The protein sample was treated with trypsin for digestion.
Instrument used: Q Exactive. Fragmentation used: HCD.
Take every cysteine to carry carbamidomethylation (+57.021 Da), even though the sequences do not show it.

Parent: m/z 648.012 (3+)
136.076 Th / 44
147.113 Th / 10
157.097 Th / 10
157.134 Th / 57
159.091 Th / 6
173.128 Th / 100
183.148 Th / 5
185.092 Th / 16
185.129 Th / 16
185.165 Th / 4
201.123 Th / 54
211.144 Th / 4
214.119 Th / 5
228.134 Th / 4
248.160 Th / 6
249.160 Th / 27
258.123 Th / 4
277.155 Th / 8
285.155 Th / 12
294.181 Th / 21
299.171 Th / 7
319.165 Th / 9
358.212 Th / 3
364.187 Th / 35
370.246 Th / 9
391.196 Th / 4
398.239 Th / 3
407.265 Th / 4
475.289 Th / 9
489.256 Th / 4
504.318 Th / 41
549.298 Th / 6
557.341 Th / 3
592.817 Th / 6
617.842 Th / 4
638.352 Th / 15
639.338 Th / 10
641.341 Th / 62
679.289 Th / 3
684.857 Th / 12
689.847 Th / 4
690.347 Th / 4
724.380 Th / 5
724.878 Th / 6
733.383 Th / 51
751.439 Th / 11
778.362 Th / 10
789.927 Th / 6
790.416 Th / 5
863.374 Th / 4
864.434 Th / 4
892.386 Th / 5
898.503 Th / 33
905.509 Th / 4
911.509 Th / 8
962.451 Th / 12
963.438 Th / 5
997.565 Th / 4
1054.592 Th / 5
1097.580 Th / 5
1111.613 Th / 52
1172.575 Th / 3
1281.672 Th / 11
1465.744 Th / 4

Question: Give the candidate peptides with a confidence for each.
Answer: TVYLPSPSWGNHVPIFK
Confidence in the match: high, 99%
Also possible: -

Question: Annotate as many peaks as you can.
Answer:
147.113 → y1+
294.181 → y2+
407.265 → y3+
504.318 → y4+
911.509 → y8+
1097.580 → y9+
549.298 → y9++
592.817 → y10++
1281.672 → y11+
641.341 → y11++
684.857 → y12++
733.383 → y13++
789.927 → y14++
201.123 → b2+
364.187 → b3+
277.155 → y2-NH3+
724.380 → y13-H2O++
173.128 → a2+
157.097 → int. PS-CO
183.148 → int. LP-CO
185.092 → int. PS
211.144 → int. LP
358.212 → int. PIF
136.076 → immonium Y
159.091 → immonium W
724.878 → y13-H2O++ 13C
Another precursor seems to contribute: AIGGVFLYNITK/2 at m/z 648.37, with b2+ 185.129, y2+ 248.160, b4+ 299.171, b5+ 398.239, y4+ 475.289, y5+ 638.352, y6+ 751.439, y7+ 898.503, y8+ 997.565, y9+ 1054.592, y10+ 1111.613